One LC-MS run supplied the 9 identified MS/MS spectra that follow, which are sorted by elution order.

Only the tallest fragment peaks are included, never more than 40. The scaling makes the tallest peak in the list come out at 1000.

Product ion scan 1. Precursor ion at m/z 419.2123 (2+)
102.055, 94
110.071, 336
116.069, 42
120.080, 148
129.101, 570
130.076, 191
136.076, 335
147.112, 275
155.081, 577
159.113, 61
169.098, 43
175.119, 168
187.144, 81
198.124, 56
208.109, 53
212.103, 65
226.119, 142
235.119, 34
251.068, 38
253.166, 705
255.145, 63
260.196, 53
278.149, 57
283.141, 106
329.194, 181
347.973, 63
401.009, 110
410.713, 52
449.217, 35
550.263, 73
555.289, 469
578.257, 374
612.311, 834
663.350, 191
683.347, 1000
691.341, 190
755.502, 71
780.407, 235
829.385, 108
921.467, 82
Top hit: GPAGEPGPR 0.95
Residues the ladder does not order: E5-P6, G7-P8
Annotation:
immonium E: 102.055
b2: 155.081
internal PA: 169.098
y1: 175.119
a3: 198.124
b3-H2O: 208.109
b3: 226.119
y2-NH3: 255.145
y5^2: 278.149
b4: 283.141
y3: 329.194
y5: 555.289
y6: 612.311
y7: 683.347
y8: 780.407

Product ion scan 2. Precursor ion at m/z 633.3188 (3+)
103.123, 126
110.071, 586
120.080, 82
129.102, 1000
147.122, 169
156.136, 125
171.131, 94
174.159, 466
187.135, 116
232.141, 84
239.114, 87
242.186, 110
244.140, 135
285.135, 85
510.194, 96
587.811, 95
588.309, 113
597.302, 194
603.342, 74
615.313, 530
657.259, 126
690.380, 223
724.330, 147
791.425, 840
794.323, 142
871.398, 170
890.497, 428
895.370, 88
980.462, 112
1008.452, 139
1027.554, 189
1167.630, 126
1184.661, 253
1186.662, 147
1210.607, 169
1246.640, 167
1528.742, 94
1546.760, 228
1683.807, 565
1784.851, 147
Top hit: ITHEQDFHVTSETVVR 0.99
Residues the ladder does not order: E4-D6, E12-T13, V14-R16
Annotation:
immonium H: 110.071
immonium F: 120.080
y3^2: 187.135
internal TH: 239.114
internal FH: 285.135
internal HEQD: 510.194
y10^2: 587.811
y10^2+i: 588.309
y5: 603.342
y6: 690.380
b6: 724.330
y7: 791.425
b7: 871.398
y8: 890.497
a8: 980.462
b8: 1008.452
y9: 1027.554
y13-H2O: 1528.742
y13: 1546.760
y14: 1683.807
y15: 1784.851

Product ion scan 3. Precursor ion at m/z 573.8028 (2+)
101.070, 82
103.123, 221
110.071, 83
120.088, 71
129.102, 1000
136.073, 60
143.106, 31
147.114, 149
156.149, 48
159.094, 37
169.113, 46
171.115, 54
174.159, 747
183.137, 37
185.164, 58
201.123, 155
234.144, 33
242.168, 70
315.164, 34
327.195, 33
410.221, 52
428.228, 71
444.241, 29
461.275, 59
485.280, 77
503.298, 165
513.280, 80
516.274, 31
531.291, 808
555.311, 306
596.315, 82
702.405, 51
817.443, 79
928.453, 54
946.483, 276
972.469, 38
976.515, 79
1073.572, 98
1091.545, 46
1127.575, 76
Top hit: TVEDQINLSK 0.90
Residues the ladder does not order: T1-V2, Q5-I6, N7-L8
Annotation:
immonium Q: 101.070
y1-H2O: 129.102
y1: 147.114
b2: 201.123
y2: 234.144
y4-NH3: 444.241
y4: 461.275
y6: 702.405
y7: 817.443
y8: 946.483

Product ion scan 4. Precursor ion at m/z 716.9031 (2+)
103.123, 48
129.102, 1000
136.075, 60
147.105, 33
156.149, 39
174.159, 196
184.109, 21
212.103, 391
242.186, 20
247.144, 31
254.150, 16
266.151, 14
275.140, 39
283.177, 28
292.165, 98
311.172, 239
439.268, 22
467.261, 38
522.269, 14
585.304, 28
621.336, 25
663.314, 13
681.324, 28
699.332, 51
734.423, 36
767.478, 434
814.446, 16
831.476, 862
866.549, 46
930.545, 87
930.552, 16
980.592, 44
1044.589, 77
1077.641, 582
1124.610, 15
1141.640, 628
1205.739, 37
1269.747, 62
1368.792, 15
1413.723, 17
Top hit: YKPNVPIVM[Oxidation]VTR 0.99
Residues the ladder does not order: Y1-K2, M9-R12
Annotation:
immonium Y: 136.075
b2-NH3: 275.140
b2: 292.165
internal PNV: 311.172
internal KPNV: 439.268
y4: 522.269
b5-NH3: 585.304
y5: 621.336
y6: 734.423
y7-CH4SO: 767.478
y7-NH3: 814.446
y7: 831.476
y8-CH4SO: 866.549
y8: 930.545
y9-CH4SO: 980.592
y9: 1044.589
y10-CH4SO: 1077.641
y10-NH3: 1124.610
y10: 1141.640
y11-CH4SO: 1205.739

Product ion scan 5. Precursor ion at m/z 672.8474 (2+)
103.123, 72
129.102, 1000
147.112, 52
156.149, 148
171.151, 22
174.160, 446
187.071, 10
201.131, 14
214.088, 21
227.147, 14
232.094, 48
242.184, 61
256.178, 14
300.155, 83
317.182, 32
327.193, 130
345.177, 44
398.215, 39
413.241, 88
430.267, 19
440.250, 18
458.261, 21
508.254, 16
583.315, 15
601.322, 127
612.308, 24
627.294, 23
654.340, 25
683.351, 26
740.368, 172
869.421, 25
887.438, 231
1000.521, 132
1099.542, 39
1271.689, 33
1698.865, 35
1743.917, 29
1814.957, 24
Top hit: SGSILFGAVDHNK 0.99
Residues the ladder does not order: S1-S3, V9-D10, H11-N12
Annotation:
y1-H2O: 129.102
y1: 147.112
b3: 232.094
a4: 317.182
b4: 345.177
y3: 398.215
a5: 430.267
b5-H2O: 440.250
b5: 458.261
y5: 612.308
y6: 683.351
y7: 740.368
y8-H2O: 869.421
y8: 887.438
y9: 1000.521

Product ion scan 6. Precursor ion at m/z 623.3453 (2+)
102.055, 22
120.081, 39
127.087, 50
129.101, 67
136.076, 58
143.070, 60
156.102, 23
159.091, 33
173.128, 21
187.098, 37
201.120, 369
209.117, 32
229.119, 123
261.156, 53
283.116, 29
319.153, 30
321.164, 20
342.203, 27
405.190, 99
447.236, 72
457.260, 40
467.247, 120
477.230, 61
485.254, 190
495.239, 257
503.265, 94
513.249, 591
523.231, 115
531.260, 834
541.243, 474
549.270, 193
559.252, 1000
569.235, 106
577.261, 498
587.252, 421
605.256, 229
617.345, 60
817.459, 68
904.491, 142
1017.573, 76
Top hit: DILSSLGLWNK 0.90
Residues the ladder does not order: D1-I2, S5-L6, G7-L8, N10-K11
Annotation:
y1-H2O: 129.101
immonium W: 159.091
b2: 229.119
y2: 261.156
b3: 342.203
y3: 447.236
y5: 617.345
y7: 817.459
y8: 904.491
y9: 1017.573

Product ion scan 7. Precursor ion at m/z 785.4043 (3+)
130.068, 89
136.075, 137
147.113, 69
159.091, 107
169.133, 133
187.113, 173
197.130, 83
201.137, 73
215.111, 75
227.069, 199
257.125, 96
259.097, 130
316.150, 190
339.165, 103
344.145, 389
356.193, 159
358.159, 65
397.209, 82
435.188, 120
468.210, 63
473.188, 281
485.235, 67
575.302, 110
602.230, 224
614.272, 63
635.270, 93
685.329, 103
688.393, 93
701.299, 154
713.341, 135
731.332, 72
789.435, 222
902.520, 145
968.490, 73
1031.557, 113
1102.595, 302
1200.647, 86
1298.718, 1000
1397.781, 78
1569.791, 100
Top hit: [Acetyl]-SDVEEVQQVPVAELTIEDALK 0.99
Residues the ladder does not order: S1-V3, P10-V11, E17-L20
Annotation:
y1: 147.113
internal VP-CO: 169.133
internal VP: 197.130
b2-H2O: 227.069
internal QQ: 257.125
a3: 316.150
b3: 344.145
internal VQQ: 356.193
internal VEE: 358.159
internal PVAE: 397.209
b4: 473.188
internal EVQQ: 485.235
y5: 575.302
b5: 602.230
y6: 688.393
b6: 701.299
y7: 789.435
y8: 902.520
y9: 1031.557
y10: 1102.595
y12: 1298.718
y13: 1397.781

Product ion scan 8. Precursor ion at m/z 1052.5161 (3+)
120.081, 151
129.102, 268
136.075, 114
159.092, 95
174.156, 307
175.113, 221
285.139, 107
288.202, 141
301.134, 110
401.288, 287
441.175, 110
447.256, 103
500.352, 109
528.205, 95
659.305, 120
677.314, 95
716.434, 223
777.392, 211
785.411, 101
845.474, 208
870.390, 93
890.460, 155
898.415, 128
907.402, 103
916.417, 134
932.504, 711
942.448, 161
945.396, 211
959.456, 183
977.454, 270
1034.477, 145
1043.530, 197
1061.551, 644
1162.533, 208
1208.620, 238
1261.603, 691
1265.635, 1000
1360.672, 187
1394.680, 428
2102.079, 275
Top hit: SGSSSASLSNVANVVVNSTEGFESESEVLLR 0.99
Residues the ladder does not order: S1-L8, S9-V11, A12-N13, V16-T19, S26-E27, L30-R31
Annotation:
immonium F: 120.081
y2: 288.202
y3: 401.288
y4: 500.352
b8-H2O: 659.305
b8: 677.314
y6: 716.434
y7: 845.474
y8: 932.504
b11-H2O: 959.456
b11: 977.454
y9-H2O: 1043.530
y9: 1061.551
b13: 1162.533
y10: 1208.620
b14: 1261.603
y11: 1265.635
b15: 1360.672
y12: 1394.680

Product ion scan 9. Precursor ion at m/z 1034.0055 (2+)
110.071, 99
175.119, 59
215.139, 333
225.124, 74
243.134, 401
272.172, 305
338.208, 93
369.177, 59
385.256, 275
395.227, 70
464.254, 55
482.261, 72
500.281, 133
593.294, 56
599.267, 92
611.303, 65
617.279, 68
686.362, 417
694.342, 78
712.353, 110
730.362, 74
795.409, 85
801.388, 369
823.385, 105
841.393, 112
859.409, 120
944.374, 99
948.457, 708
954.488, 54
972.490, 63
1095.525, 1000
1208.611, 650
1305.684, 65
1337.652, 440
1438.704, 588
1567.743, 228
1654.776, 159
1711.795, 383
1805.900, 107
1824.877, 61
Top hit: ELLGSETELFFDWDLPR 0.99
Residues the ladder does not order: E1-L2, S5-E6
Annotation:
y1: 175.119
a2: 215.139
b2-H2O: 225.124
b2: 243.134
y2: 272.172
b3-H2O: 338.208
y3: 385.256
b4-H2O: 395.227
b5-H2O: 482.261
b6-H2O: 611.303
y5: 686.362
b7-H2O: 712.353
b7: 730.362
y6: 801.388
b8-H2O: 841.393
b8: 859.409
y7: 948.457
b9: 972.490
y8: 1095.525
y9: 1208.611
y10: 1337.652
y11: 1438.704
b13: 1567.743
y13: 1654.776
y14: 1711.795
y15: 1824.877

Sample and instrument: Protein digestion was performed with trypsin.